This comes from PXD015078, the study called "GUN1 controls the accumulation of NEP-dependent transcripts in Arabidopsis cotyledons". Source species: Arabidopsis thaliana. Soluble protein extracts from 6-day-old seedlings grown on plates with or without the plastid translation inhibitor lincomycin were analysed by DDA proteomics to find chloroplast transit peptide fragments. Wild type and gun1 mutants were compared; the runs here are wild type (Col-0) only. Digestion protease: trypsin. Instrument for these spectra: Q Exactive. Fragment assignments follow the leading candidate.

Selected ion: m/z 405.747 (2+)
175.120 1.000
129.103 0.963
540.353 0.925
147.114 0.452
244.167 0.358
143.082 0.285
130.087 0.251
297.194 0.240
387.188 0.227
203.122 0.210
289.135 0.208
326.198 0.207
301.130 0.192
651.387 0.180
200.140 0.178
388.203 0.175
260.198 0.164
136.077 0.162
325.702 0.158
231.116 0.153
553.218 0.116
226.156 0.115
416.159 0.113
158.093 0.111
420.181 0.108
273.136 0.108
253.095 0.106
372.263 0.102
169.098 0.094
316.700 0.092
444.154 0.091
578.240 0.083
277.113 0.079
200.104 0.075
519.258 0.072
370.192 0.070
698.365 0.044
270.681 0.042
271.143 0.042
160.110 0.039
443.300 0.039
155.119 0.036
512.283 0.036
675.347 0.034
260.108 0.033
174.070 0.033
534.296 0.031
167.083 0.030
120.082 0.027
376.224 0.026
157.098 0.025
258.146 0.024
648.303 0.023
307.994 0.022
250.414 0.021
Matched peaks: 147.114 [y1], 244.167 [y2], 372.263 [y3], 443.300 [y4], 540.353 [y5], 270.681 [y5^2], 143.082 [b2], 271.143 [b3], 129.103 [y1-18], 130.087 [y1-17], 226.156 [y2-18], 651.387 [y6-17], 326.198 [y6-17^2], 297.194 [internal PAK]
Candidate peptides:
  AAQPAKPK | 99%
Theoretical neutral mass: 809.4759 Da
Bonds covered: 6 of 7
From protein: Probable elongation factor 1-gamma 1 (At1g09640, O04487)
Species: Arabidopsis thaliana
Order not fixed by the main ion series: none